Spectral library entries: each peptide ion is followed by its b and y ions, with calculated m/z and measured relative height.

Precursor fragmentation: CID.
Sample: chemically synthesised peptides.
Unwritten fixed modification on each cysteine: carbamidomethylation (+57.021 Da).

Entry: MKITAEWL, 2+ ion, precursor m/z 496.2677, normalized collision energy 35
260.143   30.0 (b2)
273.159   2.0 (b5++)
318.181   89.0 (y2)
373.227   19.0 (b3)
430.747   47.0 (y7++)
447.224   17.0 (y3)
474.274   67.0 (b4)
518.261   23.0 (y4)
545.312   35.0 (b5)
619.309   14.0 (y5)
674.354   100.0 (b6)
732.393   51.0 (y6)
860.488   94.0 (y7)

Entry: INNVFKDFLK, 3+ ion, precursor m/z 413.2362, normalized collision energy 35
147.113   1.0 (y1)
228.134   2.0 (b2)
325.697   2.0 (y5++)
342.177   2.0 (b3)
399.231   4.0 (y6++)
407.265   3.0 (y3)
448.766   2.0 (y7++)
505.787   15.0 (y8++)
522.292   3.0 (y4)
562.809   100.0 (y9++)
797.456   2.0 (y6)

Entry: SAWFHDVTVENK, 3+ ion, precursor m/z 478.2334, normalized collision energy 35
159.076   6.0 (b2)
261.156   1.0 (y2)
345.156   2.0 (b3)
372.659   1.0 (b6++)
390.198   2.0 (y3)
422.193   3.0 (b7++)
471.238   3.0 (y8++)
489.267   3.0 (y4)
544.772   17.0 (y9++)
590.314   6.0 (y5)
629.283   4.0 (b5)
637.812   100.0 (y10++)
673.330   3.0 (y11++)

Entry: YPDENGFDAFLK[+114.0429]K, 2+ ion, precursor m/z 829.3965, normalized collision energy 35
261.123   9.0 (b2)
376.150   10.0 (b3)
389.251   29.0 (y2)
418.237   1.0 (y6++)
502.335   17.0 (y3)
505.193   8.0 (b4)
520.282   4.0 (y8++)
577.304   4.0 (y9++)
619.236   20.0 (b5)
641.825   9.0 (y10++)
649.403   29.0 (y4)
676.257   7.0 (b6)
699.338   21.0 (y11++)
720.440   65.0 (y5)
747.865   100.0 (y12++)
756.344   16.0 (b12++)
835.467   13.0 (y6)
938.353   49.0 (b8)
982.536   13.0 (y7)
1009.390   11.0 (b9)
1039.557   32.0 (y8)
1153.600   28.0 (y9)
1156.458   14.0 (b10)
1269.542   11.0 (b11)
1282.643   17.0 (y10)
1397.670   19.0 (y11)
1494.722   5.0 (y12)
1511.680   17.0 (b12)

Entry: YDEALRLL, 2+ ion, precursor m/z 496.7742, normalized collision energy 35
245.186   28.4 (y2)
257.689   1.1 (y4++)
279.098   67.0 (b2)
357.729   4.5 (y6++)
374.685   19.3 (b6++)
401.287   64.8 (y3)
408.140   40.9 (b3)
415.243   3.4 (y7++)
431.227   83.0 (b7++)
479.177   80.7 (b4)
514.371   69.3 (y4)
585.408   55.7 (y5)
592.261   18.2 (b5)
714.451   100.0 (y6)
748.362   37.5 (b6)
829.478   14.8 (y7)
861.446   34.1 (b7)

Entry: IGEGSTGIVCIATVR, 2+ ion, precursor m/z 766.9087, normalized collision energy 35
274.187   4.0 (y2)
300.155   2.0 (b3)
357.177   5.0 (b4)
375.235   18.0 (y3)
409.731   2.0 (y7++)
444.209   2.0 (b5)
446.272   28.0 (y4)
545.257   4.0 (b6)
559.356   13.0 (y5)
602.278   4.0 (b7)
617.335   1.0 (y12++)
681.856   8.0 (y13++)
710.367   13.0 (y14++)
715.362   15.0 (b8)
719.387   65.0 (y6)
814.430   11.0 (b9)
818.455   100.0 (y7)
931.539   20.0 (y8)
974.461   5.0 (b10)
988.561   63.0 (y9)
1087.545   8.0 (b11)
1089.609   34.0 (y10)
1158.582   11.0 (b12)
1176.641   11.0 (y11)
1233.662   12.0 (y12)
1259.630   2.0 (b13)
1358.698   3.0 (b14)